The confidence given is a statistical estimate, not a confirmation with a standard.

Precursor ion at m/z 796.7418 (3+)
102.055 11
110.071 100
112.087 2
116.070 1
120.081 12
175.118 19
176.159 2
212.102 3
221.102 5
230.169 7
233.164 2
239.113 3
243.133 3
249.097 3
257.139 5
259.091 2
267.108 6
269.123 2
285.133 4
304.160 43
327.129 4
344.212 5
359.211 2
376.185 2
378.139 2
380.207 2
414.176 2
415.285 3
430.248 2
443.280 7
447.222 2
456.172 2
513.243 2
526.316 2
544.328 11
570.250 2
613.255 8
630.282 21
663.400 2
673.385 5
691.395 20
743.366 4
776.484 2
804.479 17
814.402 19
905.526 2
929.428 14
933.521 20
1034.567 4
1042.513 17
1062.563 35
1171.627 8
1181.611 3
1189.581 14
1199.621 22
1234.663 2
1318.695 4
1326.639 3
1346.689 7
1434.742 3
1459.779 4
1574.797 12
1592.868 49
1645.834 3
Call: [TMT6plex]-NVTFLEEHFLDAIPNDER
Assignment confidence: secure
Modified residues: a TMT 6/10/11-plex tag on the N-terminus
Theoretical neutral mass: 2387.1960 Da
Cleavages seen: 15 of 17
Source protein: SAM-dependent MTase RsmB/NOP-type domain-containing protein (NEMVEDRAFT_v1g194470, A7SXC0)
Observed mass: 2387.204 Da
Annotation:
102.055  imm E
110.071  imm H
112.087  imm R-NH3
120.081  imm F
175.118  y1
212.102  int. PN
230.169  intact tag
239.113  int. EH-CO
243.133  int. LE
249.097  int. EH-H2O
257.139  int. HF-CO
259.091  int. EE
267.108  int. EH
285.133  int. HF
304.160  y2
327.129  int. PND
344.212  b1
376.185  int. FLD
414.176  int. EHF
415.285  a2
443.280  b2
447.222  int. FLDA
456.172  int. PNDE
513.243  y9-NH3²⁺
526.316  b3-H2O
544.328  b3
613.255  y5-NH3
630.282  y5
663.400  a4
673.385  b4-H2O
691.395  b4
743.366  y6
776.484  a5
804.479  b5
814.402  y7
905.526  a6
929.428  y8
933.521  b6
1034.567  a7
1042.513  y9
1062.563  b7
1171.627  a8
1181.611  b8-H2O
1189.581  y10
1199.621  b8
1318.695  a9
1326.639  y11
1346.689  b9
1459.779  b10
1574.797  b11
1645.834  b12

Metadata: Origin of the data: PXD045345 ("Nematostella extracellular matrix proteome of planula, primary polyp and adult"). The sample is from Nematostella vectensis. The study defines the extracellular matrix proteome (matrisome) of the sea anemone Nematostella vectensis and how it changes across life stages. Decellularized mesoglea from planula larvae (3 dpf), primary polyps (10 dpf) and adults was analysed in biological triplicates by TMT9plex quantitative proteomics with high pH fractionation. Sample conditions: material: decellularized mesoglea (extracellular matrix). The digesting enzyme was trypsin. Instrument | Q Exactive.